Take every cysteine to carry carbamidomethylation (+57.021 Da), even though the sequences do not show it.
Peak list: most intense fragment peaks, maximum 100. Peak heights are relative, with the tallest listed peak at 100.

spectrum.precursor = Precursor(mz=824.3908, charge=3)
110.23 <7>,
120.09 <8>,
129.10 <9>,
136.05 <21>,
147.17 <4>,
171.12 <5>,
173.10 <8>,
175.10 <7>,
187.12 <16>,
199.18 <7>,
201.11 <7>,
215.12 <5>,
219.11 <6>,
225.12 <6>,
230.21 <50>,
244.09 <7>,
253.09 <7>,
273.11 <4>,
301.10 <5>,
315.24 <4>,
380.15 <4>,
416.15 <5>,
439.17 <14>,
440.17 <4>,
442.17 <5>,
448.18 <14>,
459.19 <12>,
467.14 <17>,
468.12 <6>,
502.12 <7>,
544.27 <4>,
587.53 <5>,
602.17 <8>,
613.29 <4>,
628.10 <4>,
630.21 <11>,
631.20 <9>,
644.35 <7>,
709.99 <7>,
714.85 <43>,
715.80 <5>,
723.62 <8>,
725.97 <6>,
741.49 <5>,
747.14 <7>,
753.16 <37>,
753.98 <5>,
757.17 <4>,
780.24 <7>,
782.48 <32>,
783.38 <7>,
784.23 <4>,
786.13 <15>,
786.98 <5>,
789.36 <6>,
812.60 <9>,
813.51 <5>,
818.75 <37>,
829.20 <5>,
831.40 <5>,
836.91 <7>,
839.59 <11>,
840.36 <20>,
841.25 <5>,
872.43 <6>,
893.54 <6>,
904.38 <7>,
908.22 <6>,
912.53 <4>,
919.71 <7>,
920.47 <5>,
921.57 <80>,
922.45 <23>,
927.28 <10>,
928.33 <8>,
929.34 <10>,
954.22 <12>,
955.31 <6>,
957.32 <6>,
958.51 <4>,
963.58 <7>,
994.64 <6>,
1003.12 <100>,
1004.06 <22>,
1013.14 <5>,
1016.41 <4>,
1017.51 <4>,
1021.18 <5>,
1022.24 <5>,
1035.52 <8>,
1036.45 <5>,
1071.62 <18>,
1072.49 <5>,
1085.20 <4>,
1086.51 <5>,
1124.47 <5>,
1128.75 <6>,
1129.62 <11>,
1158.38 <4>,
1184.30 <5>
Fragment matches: 175.10 = y1 +R, 459.19 = y4 +AGR, 230.21 = y4^2+, 544.27 = y10^2+, 644.35 = y12^2+ +LS, 725.97 = y13^2+ +Y, 782.48 = y14^2+ +L, 840.36 = y15^2+ +D, 921.57 = y16^2+ +Y, 1003.12 = y17^2+ +Y, 1071.62 = y18^2+ +H, 714.85 = y18^3+, 753.16 = y19^3+ +D, 786.13 = y20^3+ +V, 215.12 = b2 +DV, 467.14 = b4 +DH, 630.21 = b5 +Y, 908.22 = b7 +YD, 187.12 = a2, 439.17 = a4, 602.17 = a5, 818.75 = parent-H2O^3+, 136.05 = immonium Y, 468.12 = b4 M+1
Candidates:
  DVDHYYDLYLSLQNSADAGRR, near certain, 99%
Molecular formula: C107H159N31O37
Monoisotopic mass: 2470.1513 Da
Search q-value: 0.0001
Order taken from the database: L10-S11, L12-D17, A18-R20

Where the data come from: Organisms in this study: Drosophila melanogaster and Homo sapiens. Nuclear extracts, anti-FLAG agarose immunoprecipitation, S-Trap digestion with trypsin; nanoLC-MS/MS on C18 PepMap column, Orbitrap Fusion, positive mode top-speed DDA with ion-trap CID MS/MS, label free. Recorded for this sample: strain: S2. enzyme=trypsin. Note that the instrument was Orbitrap Fusion. Fragment m/z values are accurate only to about 0.5.